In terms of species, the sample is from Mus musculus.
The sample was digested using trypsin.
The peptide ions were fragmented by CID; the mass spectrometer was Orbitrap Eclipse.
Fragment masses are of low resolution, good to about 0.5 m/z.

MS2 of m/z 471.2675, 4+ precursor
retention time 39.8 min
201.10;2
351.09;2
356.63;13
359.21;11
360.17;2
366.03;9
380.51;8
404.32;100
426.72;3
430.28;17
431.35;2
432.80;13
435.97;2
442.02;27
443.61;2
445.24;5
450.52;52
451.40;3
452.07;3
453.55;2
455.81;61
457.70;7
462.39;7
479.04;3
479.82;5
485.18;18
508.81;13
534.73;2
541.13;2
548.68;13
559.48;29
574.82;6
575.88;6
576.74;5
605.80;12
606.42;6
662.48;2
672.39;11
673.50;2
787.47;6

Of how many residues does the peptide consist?
Its length is 14 residues.

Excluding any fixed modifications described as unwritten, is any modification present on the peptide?
Affirmative: a TMTpro tag on the N-terminus.

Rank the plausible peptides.
  (+304.21)-RPVVTTHDLEAPSR	secure, 99%

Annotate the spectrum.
[(404.32, "b8(3+)"), (559.48, "y5"), (442.02, "b9(3+)"), (485.18, "b10(3+)"), (430.28, "y4"), (508.81, "b11(3+)"), (548.68, "b7(2+)"), (605.80, "b8(2+)"), (359.21, "y3"), (672.39, "y6"), (366.03, "b7(3+)"), (787.47, "y7"), (479.82, "b6(2+)"), (431.35, "y4 iso1"), (673.50, "y6 iso1"), (360.17, "y3 iso1")]

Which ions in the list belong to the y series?
y3, y4, y5, y6 and y7.

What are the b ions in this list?
b6, b7, b8, b9, b10 and b11.